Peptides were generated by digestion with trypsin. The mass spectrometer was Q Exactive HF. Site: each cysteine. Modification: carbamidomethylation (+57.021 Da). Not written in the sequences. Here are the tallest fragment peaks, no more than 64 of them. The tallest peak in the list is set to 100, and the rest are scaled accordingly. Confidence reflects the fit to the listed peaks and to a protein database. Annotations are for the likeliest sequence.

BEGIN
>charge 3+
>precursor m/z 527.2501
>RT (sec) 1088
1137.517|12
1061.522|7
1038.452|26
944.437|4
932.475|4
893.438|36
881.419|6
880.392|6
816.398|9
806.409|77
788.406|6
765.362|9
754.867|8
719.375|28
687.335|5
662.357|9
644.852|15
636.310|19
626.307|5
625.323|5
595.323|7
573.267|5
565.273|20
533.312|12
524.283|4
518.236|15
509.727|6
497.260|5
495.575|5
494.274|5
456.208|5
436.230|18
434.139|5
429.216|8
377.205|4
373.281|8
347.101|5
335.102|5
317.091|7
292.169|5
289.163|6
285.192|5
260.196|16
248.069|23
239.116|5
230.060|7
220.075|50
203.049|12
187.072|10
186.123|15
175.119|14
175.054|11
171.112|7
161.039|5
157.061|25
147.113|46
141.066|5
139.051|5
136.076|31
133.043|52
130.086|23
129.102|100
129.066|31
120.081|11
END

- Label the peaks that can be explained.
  [(175.119, "y1"), (289.163, "y2"), (436.230, "y3"), (565.273, "y4"), (636.310, "y5"), (765.362, "y6"), (880.392, "y7"), (1038.452, "y9"), (1137.517, "y10"), (129.066, "b2"), (944.437, "b10"), (524.283, "b6-H2O"), (120.081, "imm. F")]

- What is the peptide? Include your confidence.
  AGEGKVGTDEAEFNR (confidence 0.99)

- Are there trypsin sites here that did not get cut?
  1, C-terminal to K5.

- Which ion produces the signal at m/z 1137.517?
  The m/z 1137.517 peak is y10, meaning the last 10 residues (VGTDEAEFNR), charge 1+.

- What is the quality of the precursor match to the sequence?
  The error is +0.7 ppm, given a calculated m/z of 527.2497.